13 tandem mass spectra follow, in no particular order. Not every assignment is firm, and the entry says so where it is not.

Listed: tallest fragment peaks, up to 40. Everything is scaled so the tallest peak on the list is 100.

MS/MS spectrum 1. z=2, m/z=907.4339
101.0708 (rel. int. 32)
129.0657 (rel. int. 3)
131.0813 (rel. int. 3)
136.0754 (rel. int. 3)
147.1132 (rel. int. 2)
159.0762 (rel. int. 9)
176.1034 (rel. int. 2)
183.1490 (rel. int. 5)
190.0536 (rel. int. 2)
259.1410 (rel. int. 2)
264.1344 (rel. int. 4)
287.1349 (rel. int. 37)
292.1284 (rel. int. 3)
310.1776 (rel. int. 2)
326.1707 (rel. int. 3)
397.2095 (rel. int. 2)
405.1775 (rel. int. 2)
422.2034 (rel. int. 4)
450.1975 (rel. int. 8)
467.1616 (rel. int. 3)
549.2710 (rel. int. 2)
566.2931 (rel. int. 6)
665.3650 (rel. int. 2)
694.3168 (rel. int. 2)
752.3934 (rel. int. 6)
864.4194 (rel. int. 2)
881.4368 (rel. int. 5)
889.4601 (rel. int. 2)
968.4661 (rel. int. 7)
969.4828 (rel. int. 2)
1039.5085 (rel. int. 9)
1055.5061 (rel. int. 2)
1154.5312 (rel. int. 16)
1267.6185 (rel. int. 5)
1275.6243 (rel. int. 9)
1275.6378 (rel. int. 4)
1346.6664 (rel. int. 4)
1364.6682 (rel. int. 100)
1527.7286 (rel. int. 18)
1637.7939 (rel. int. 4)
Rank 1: SAQYPIN(deam)ASESVQQYK
Match confidence: 99%
Monoisotopic mass: 1812.8530 Da | Intensity explained: 88% | Backbone bonds with an ion: 13 of 15
Fragment assignments: 147.1132 [y1], 310.1776 [y2], 566.2931 [y4], 665.3650 [y5], 752.3934 [y6], 881.4368 [y7], 968.4661 [y8], 1039.5085 [y9], 1154.5312 [y10], 1267.6185 [y11], 1364.6682 [y12], 1527.7286 [y13], 159.0762 [b2], 287.1349 [b3], 450.1975 [b4], 549.2710 [y4-NH3], 1346.6664 [y12-H2O], 1637.7939 [y14-H2O], 131.0813 [a2], 259.1410 [a3], 422.2034 [a4], 264.1344 [QY-CO internal], 292.1284 [QY internal], 326.1707 [PIN(deam) internal], 397.2095 [PIN(deam)A internal], 101.0708 [imm Q], 136.0754 [imm Y]

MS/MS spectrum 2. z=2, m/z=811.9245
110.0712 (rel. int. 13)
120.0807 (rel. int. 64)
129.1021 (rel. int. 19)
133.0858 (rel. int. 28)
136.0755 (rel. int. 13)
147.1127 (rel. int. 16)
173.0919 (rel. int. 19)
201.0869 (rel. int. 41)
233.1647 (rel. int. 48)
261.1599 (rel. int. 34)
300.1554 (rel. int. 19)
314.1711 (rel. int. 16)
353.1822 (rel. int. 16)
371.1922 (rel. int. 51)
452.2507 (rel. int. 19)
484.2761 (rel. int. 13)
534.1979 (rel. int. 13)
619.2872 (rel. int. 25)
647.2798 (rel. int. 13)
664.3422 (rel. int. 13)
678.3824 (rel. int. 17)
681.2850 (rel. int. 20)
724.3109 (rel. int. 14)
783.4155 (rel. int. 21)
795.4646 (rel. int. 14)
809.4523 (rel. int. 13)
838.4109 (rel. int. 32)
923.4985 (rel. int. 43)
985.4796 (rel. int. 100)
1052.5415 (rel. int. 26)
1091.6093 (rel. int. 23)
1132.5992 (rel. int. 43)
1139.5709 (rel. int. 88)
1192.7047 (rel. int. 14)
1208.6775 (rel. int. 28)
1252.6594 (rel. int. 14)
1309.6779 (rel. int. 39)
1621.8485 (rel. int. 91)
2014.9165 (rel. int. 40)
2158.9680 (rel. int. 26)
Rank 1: (ac)-SALGLSEGGPLFGFTK
Match confidence: 65%
Fragment assignments: 147.1127 [y1], 452.2507 [y4], 809.4523 [y7], 923.4985 [y9], 1052.5415 [y10], 1139.5709 [y11], 1252.6594 [y12], 1309.6779 [y13], 201.0869 [b2], 314.1711 [b3], 371.1922 [b4], 484.2761 [b5], 129.1021 [y1-H2O], 353.1822 [b4-H2O], 173.0919 [a2], 120.0807 [imm F]

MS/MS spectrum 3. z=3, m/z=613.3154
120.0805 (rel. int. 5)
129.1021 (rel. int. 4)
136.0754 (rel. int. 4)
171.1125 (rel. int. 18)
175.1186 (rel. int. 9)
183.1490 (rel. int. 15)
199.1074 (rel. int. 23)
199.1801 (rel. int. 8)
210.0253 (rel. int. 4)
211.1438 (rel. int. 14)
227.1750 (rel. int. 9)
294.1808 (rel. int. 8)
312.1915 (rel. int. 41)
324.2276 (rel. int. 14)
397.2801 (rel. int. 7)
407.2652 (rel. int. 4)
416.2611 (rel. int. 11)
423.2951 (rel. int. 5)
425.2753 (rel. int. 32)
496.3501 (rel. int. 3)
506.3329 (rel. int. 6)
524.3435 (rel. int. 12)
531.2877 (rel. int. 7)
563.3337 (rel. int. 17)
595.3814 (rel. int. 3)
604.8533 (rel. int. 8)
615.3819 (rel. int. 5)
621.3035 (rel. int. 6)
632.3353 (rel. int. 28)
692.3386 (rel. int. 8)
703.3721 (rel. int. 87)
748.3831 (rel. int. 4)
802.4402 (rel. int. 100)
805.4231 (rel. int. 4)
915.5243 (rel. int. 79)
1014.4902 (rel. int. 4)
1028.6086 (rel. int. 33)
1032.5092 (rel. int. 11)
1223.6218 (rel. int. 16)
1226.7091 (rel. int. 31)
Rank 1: QRLPYSSAELAAM(ox)EVR via the M+1 peak
Match confidence: 85%
Monoisotopic mass: 1835.9200 Da | Intensity explained: 6% | Backbone bonds with an ion: 4 of 15
Fragment assignments: 175.1186 [y1], 621.3035 [y5], 692.3386 [y6], 805.4231 [y7], 1032.5092 [b9], 1014.4902 [b9-H2O], 136.0754 [imm Y]

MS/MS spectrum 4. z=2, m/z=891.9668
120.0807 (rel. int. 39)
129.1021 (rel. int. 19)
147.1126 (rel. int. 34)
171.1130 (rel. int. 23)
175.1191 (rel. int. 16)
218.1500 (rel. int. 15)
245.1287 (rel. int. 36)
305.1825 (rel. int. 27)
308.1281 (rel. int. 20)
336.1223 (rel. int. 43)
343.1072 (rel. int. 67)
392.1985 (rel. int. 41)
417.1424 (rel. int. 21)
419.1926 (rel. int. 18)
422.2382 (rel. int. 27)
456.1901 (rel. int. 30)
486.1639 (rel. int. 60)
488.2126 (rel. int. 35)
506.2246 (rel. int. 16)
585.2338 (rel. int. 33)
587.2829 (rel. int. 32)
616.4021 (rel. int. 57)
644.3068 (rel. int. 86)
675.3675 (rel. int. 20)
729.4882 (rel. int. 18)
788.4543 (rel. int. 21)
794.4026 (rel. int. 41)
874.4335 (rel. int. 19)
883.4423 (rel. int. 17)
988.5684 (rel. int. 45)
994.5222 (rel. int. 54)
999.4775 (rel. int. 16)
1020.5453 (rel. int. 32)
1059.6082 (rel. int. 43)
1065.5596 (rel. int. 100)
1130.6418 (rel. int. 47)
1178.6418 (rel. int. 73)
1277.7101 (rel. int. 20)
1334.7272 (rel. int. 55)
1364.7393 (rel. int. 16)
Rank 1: FSSAP(ox)VIATVADSVFQK
Match confidence: 35%
Fragment assignments: 147.1126 [y1], 422.2382 [y3], 794.4026 [y7], 994.5222 [y9], 1065.5596 [y10], 1178.6418 [y11], 1277.7101 [y12], 506.2246 [b5], 129.1021 [y1-H2O], 488.2126 [b5-H2O], 587.2829 [b6-H2O], 120.0807 [imm F]

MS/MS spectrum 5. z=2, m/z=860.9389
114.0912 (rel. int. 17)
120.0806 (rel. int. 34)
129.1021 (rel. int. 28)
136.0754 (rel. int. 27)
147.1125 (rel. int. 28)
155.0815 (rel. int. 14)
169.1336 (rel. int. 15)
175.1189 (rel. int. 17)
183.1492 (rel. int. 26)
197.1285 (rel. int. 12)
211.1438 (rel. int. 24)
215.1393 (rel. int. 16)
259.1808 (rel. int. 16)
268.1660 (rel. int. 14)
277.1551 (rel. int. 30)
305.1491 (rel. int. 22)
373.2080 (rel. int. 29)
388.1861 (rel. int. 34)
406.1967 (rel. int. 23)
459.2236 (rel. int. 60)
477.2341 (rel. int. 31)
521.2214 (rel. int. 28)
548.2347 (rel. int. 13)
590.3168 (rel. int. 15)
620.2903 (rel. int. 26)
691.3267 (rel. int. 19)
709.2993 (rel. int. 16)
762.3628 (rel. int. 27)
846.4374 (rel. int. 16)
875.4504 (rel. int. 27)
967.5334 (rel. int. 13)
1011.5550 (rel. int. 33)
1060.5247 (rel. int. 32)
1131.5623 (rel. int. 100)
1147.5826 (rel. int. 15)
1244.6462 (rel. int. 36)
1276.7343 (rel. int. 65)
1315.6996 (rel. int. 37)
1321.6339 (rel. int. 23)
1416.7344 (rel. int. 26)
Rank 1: (ac)-VYTAIANALAAVGDSDK
Match confidence: 80%
Fragment assignments: 147.1125 [y1], 521.2214 [y5], 620.2903 [y6], 691.3267 [y7], 762.3628 [y8], 875.4504 [y9], 1060.5247 [y11], 1131.5623 [y12], 1244.6462 [y13], 1315.6996 [y14], 1416.7344 [y15], 305.1491 [b2], 406.1967 [b3], 477.2341 [b4], 590.3168 [b5], 846.4374 [b8], 129.1021 [y1-H2O], 388.1861 [b3-H2O], 459.2236 [b4-H2O], 114.0912 [a1], 277.1551 [a2], 136.0754 [imm Y]

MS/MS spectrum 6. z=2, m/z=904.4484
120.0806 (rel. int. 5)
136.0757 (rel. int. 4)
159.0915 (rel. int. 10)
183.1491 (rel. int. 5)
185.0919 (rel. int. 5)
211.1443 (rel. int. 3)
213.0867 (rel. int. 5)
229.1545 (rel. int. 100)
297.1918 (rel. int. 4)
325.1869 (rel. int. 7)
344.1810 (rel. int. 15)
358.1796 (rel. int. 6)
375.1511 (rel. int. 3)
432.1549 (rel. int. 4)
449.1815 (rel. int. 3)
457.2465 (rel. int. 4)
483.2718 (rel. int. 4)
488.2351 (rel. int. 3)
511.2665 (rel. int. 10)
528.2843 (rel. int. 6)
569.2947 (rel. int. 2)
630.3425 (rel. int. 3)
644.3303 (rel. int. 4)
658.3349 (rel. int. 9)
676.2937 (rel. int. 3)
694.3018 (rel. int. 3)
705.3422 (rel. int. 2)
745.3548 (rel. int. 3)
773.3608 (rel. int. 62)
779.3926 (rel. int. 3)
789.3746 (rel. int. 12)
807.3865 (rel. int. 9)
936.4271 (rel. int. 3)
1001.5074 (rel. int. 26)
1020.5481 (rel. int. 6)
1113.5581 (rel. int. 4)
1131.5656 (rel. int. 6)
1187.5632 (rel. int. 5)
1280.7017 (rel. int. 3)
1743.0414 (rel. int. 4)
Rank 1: LTGTDVGYPGGLWFDPL
Match confidence: 90%
Monoisotopic mass: 1806.8829 Da | Intensity explained: 65% | Backbone bonds with an ion: 6 of 16
Fragment assignments: 229.1545 [y2], 344.1810 [y3], 1001.5074 [y9], 488.2351 [b5], 644.3303 [b7], 807.3865 [b8], 1131.5656 [b12], 211.1443 [y2-H2O], 569.2947 [b6-H2O], 789.3746 [b8-H2O], 1113.5581 [b12-H2O], 779.3926 [a8], 185.0919 [DP-CO internal], 213.0867 [DP internal], 325.1869 [PGGL internal], 375.1511 [TGTD internal], 449.1815 [WFD internal], 511.2665 [PGGLW internal], 658.3349 [PGGLWF internal], 120.0806 [imm F], 136.0757 [imm Y], 159.0915 [imm W]

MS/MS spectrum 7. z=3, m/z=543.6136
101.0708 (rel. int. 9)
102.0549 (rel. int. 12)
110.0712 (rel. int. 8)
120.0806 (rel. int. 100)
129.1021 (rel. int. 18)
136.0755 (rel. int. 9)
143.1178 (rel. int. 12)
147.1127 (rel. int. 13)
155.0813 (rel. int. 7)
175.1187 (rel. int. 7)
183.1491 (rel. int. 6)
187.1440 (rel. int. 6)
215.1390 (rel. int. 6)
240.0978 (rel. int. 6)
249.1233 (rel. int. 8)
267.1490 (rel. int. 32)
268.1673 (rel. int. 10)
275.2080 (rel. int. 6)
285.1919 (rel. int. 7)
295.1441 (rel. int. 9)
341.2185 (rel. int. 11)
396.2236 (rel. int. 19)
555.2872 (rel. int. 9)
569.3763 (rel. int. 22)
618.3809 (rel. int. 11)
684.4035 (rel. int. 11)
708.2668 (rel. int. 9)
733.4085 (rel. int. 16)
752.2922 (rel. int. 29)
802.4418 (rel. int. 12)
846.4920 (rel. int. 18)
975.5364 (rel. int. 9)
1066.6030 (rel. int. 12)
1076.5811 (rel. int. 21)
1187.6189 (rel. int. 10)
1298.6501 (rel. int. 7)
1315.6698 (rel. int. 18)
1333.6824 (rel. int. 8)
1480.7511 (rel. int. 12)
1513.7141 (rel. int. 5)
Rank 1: FFEQTELDTELKK via the M+1 peak
Match confidence: 99%
Monoisotopic mass: 1626.8141 Da | Intensity explained: 58% | Backbone bonds with an ion: 9 of 12
Fragment assignments: 147.1127 [y1], 275.2080 [y2], 618.3809 [y5], 733.4085 [y6], 846.4920 [y7], 975.5364 [y8], 1076.5811 [y9], 1333.6824 [y11], 1480.7511 [y12], 295.1441 [b2], 129.1021 [y1-H2O], 1187.6189 [y10-NH3], 1315.6698 [y11-H2O], 267.1490 [a2], 101.0708 [imm Q], 102.0549 [imm E], 120.0806 [imm F]

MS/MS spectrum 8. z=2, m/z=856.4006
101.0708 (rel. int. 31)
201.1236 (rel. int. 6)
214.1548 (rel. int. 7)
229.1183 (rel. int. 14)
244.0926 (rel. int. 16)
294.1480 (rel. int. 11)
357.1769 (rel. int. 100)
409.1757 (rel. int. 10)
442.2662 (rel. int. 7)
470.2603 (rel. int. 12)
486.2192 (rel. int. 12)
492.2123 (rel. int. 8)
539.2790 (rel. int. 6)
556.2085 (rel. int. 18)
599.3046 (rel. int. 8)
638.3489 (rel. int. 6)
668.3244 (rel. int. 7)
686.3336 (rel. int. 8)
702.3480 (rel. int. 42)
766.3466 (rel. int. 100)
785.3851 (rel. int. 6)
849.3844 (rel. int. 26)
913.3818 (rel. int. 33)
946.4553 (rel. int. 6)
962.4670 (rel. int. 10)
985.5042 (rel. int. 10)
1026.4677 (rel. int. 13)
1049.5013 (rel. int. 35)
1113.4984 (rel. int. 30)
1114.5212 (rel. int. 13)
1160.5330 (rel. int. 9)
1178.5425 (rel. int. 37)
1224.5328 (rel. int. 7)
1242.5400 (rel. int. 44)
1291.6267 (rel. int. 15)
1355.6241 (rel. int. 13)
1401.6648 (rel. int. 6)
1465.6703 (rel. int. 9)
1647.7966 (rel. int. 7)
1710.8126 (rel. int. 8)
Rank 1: IDQIESLM(ox)PIMDM(diox)K
Match confidence: 60%
Could also be: IDQIESLM(ox)PIM(diox)DMK, probability 30%
Fragment assignments for the leading candidate: 556.2085 [y4], 766.3466 [y6], 913.3818 [y7], 1026.4677 [y8], 1113.4984 [y9], 1242.5400 [y10], 1355.6241 [y11], 229.1183 [b2], 357.1769 [b3], 470.2603 [b4], 599.3046 [b5], 686.3336 [b6], 946.4553 [b8], 849.3844 [y7-CH4SO], 962.4670 [y8-CH4SO], 1049.5013 [y9-CH4SO], 1178.5425 [y10-CH4SO], 1224.5328 [y10-H2O], 1291.6267 [y11-CH4SO], 1465.6703 [y12-H2O], 668.3244 [b6-H2O], 201.1236 [a2], 442.2662 [a4], 244.0926 [DQ internal], 486.2192 [DQIE internal], 101.0708 [imm Q]

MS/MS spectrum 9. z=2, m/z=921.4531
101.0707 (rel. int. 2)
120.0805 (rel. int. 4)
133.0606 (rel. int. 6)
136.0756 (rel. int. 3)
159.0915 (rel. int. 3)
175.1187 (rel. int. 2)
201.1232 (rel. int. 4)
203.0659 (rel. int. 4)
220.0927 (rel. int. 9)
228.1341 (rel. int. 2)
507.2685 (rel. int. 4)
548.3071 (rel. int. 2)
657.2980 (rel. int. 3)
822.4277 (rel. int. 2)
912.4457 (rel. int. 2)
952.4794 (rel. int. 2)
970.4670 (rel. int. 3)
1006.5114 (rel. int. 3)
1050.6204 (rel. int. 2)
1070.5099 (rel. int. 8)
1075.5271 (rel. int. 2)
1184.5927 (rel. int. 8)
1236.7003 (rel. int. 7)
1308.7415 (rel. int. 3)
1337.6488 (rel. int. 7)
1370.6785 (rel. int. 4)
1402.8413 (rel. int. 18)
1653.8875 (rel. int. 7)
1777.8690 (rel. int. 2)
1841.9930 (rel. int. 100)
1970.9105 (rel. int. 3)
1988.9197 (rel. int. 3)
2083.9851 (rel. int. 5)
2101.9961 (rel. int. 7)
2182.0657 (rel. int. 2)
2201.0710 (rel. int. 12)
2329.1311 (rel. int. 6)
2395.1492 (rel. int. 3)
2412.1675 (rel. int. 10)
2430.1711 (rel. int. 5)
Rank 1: LNDQWLTM(ox)ALMGGFAR via the M+2 peak
Match confidence: 80%
Fragment assignments: 175.1187 [y1], 507.2685 [y5], 822.4277 [y8], 1070.5099 [y10], 228.1341 [b2], 657.2980 [b5], 1006.5114 [y10-CH4SO], 101.0707 [imm Q], 120.0805 [imm F], 159.0915 [imm W]

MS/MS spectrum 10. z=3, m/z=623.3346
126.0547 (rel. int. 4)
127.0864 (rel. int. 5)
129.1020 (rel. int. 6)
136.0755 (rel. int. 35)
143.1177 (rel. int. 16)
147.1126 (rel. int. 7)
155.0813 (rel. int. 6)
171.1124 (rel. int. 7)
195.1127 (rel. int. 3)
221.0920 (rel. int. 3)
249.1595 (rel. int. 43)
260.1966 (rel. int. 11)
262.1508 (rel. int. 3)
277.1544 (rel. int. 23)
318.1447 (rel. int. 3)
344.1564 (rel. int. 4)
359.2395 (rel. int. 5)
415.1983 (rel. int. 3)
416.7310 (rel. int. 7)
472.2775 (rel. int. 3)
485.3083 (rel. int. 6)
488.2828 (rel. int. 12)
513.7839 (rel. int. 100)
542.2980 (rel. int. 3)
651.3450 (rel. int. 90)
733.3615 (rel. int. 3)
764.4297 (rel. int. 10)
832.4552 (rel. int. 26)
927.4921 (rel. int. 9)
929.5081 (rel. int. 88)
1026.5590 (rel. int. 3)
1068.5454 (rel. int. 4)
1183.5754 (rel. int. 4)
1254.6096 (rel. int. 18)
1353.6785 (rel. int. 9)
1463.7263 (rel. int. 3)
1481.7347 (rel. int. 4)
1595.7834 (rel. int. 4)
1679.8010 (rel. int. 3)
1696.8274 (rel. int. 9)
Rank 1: no peptide assigned

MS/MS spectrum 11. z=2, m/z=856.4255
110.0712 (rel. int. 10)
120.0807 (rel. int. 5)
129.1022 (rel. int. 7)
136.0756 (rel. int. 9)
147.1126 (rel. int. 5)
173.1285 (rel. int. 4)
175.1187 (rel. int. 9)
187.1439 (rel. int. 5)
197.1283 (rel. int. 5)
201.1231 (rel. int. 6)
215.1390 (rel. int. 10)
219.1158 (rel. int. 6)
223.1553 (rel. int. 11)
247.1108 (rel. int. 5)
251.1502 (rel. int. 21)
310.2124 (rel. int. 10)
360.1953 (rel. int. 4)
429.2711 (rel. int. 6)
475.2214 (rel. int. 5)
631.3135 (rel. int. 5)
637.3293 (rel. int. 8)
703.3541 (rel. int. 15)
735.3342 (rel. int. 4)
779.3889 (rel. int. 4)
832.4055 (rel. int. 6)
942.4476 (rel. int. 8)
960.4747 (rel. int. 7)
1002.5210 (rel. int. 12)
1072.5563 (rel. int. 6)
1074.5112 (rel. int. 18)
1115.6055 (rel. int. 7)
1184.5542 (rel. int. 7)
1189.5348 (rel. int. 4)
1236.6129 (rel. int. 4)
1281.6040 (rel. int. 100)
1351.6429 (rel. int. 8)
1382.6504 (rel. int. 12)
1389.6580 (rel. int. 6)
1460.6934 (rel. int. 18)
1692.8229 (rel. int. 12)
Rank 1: HLASIDPLELC(cam)DEAK via the M+1 peak
Match confidence: 90%
Monoisotopic mass: 1709.8294 Da | Intensity explained: 29% | Backbone bonds with an ion: 6 of 14
Fragment assignments: 147.1126 [y1], 735.3342 [y6], 1074.5112 [y9], 1189.5348 [y10], 1389.6580 [y12], 1460.6934 [y13], 251.1502 [b2], 637.3293 [b6], 129.1022 [y1-H2O], 201.1231 [y2-NH3], 223.1553 [a2], 110.0712 [imm H]

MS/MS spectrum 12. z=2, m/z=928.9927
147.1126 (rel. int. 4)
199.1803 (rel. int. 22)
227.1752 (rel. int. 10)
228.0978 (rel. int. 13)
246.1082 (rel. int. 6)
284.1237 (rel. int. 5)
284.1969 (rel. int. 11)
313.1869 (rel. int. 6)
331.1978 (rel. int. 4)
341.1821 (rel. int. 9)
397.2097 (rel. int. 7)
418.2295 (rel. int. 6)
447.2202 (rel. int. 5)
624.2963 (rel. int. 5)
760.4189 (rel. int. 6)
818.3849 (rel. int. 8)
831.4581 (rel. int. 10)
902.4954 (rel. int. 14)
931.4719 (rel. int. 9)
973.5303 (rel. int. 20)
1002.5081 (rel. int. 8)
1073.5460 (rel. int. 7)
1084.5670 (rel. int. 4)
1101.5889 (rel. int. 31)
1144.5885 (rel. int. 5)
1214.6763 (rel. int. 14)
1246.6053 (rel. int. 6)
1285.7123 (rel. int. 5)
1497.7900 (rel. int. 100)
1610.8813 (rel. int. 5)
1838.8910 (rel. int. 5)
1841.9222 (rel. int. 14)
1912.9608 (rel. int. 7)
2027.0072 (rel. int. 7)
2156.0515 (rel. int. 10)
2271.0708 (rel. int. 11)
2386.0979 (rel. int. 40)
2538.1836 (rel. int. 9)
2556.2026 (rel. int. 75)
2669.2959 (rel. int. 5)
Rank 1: ASSLPDAIQAAASAAIAAEK via the M+1 peak
Match confidence: 99%
Monoisotopic mass: 1854.9687 Da | Intensity explained: 49% | Backbone bonds with an ion: 11 of 19
Fragment assignments: 147.1126 [y1], 418.2295 [y4], 760.4189 [y8], 831.4581 [y9], 902.4954 [y10], 973.5303 [y11], 1101.5889 [y12], 1214.6763 [y13], 1285.7123 [y14], 1497.7900 [y16], 1610.8813 [y17], 246.1082 [b3], 1084.5670 [y12-NH3], 228.0978 [b3-H2O], 341.1821 [b4-H2O], 624.2963 [b7-H2O], 284.1237 [PDA internal], 313.1869 [AIQ internal], 397.2097 [LPDA internal]

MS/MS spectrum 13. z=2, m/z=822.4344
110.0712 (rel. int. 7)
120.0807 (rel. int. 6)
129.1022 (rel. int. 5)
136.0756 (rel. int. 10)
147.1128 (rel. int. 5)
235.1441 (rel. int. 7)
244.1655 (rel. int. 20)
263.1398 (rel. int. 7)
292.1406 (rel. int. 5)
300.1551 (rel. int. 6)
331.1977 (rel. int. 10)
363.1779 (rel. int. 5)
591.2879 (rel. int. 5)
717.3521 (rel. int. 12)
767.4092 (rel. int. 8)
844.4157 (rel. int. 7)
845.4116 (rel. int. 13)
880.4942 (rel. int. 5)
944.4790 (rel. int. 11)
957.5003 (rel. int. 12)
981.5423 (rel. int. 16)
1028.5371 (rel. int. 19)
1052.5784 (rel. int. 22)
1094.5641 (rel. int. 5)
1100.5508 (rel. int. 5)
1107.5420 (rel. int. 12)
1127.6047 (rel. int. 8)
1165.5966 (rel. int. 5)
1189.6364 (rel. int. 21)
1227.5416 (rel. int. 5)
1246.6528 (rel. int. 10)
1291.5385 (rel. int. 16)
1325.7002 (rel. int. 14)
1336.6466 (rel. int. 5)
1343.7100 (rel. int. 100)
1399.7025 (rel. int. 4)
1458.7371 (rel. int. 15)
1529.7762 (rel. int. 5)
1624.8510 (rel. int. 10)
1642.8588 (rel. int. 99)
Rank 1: LADTGGIPFVGSFHPK via the M+1 peak
Match confidence: 75%
Fragment assignments: 147.1128 [y1], 244.1655 [y2], 1343.7100 [y13], 1458.7371 [y14], 1529.7762 [y15], 300.1551 [b3], 1028.5371 [b11], 1399.7025 [b14], 129.1022 [y1-H2O], 1325.7002 [y13-H2O], 1642.8588 [prec], 110.0712 [imm H], 120.0807 [imm F]

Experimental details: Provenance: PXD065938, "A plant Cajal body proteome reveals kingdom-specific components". The origin of the sample is Nicotiana benthamiana. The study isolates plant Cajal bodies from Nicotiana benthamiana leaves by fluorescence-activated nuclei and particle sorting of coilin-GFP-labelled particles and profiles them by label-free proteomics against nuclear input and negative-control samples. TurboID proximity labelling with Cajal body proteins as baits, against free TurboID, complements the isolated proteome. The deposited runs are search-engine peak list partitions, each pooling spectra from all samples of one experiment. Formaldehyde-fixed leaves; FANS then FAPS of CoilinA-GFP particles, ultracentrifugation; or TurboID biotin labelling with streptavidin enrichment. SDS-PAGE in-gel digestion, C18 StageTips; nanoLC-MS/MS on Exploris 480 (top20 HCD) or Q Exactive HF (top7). The protein sample was treated with trypsin for digestion. Where isotope peaks gave a fragment's charge, it was converted to its singly charged m/z.